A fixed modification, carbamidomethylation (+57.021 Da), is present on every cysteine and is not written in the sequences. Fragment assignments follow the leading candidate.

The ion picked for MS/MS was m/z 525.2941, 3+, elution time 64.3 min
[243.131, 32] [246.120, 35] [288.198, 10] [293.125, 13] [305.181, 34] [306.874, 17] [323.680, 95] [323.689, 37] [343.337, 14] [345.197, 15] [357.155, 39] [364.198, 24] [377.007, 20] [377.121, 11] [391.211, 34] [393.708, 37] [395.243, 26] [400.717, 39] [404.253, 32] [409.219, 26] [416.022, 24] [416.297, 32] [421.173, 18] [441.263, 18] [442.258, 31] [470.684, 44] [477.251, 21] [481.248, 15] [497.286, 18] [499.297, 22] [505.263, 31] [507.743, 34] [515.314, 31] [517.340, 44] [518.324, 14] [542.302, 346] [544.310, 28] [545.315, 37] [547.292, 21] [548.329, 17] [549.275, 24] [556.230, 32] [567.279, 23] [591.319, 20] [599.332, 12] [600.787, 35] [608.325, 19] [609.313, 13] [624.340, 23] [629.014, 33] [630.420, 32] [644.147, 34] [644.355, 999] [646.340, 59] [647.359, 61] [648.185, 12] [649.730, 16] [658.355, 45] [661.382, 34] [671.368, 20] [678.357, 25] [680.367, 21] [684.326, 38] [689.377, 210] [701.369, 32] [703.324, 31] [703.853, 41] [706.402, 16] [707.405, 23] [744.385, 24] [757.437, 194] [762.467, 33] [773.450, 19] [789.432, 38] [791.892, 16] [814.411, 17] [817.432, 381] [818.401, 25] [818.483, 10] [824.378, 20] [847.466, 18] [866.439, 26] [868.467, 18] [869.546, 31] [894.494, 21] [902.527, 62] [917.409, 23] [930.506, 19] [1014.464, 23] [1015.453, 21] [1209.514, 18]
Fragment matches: y2 (288.198), b7++ (345.197), b8++ (409.219), b5 (441.263), b6 (542.302), y4 (547.292), y5 (644.355), a7 (661.382), b7-H2O (671.368), b7 (689.377), y6 (757.437), a8 (789.432), b8 (817.432), y7-NH3 (868.467), b9 (930.506)
Match: RVGGATFQIPMQIR - very strong
PTMs: none
Theoretical neutral mass: 1572.8559 Da
Backbone bonds with an ion: 7 of 13
Protein: Small ribosomal subunit protein uS7 (rpsG, A5FMY4)
Residues: 81-94
Species: Flavobacterium johnsoniae

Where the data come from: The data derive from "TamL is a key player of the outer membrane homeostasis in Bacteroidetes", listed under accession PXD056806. The material is from Flavobacterium johnsoniae. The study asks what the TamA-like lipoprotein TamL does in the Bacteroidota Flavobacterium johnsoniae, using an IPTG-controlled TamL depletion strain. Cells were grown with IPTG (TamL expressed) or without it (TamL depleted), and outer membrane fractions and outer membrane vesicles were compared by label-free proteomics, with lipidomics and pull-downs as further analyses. Experimental condition: medium: CYE medium. Proteins were subjected to digestion with trypsin. The experiment used timsTOF Pro as its mass spectrometer.